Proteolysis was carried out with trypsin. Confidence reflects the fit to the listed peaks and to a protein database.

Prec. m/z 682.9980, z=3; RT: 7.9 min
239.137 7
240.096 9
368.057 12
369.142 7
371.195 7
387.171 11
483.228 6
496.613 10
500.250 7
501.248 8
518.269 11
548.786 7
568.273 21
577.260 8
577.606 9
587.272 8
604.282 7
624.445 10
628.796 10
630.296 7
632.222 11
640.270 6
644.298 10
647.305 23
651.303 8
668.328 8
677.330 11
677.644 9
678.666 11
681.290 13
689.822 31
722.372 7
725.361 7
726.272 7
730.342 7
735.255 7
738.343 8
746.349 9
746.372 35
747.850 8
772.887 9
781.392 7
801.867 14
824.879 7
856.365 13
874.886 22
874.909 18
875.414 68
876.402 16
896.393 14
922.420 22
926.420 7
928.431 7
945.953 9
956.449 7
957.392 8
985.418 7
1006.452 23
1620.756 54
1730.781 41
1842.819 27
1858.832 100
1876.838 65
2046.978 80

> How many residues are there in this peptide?
Number of residues: 16.

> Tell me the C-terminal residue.
The residue is arginine (R).

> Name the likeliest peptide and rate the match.
1. (cam)-LQQELEDKMEVEQQSR (confidence 85%)

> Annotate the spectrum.
y4 (518.269); y5 (647.305); y6 (746.372); y7 (875.414); y8 (1006.452); y11^2 (689.822); y12^2 (746.349); y13 (1620.756); y14^2 (874.909); y15 (1876.838); b10^2 (651.303); y4-H2O (500.250); y4-NH3 (501.248); y5-NH3 (630.296); y11-NH3^2 (681.290); y13-H2O^2 (801.867); y14-H2O (1730.781); y15-H2O (1858.832); b7-NH3 (896.393); b15-NH3^2 (928.431); precursor-NH3^3 (677.330)

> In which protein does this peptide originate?
Unconventional myosin-XVIIIa (Myo18a, Q9JMH9), residues 1385 to 1400.

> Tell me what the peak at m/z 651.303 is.
m/z 651.303 is due to b10^2, that is, the first 10 residues (LQQELEDKME), charge 2+.

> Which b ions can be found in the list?
b10.